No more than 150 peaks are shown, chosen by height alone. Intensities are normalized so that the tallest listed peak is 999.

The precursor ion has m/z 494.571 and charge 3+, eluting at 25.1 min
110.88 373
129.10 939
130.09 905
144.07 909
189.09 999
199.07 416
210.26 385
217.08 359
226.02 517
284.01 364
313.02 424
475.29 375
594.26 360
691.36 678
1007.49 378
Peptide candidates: {"DTTTGDSLTDEKAK": "60%"}
Observed mass: 1480.691 Da
Ion assignments: {"475.29": "y_4", "691.36": "y_6 +TD", "217.08": "b_2 +DT", "129.10": "y_1-H2O", "130.09": "y_1-NH3", "199.07": "b_2-H2O", "189.09": "a_2"}

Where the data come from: Species listed for the study: Streptococcus pneumoniae TIGR4 and Streptococcus pneumoniae D39. The proteins had been digested by trypsin. Mass spectrometer: Q Exactive HF.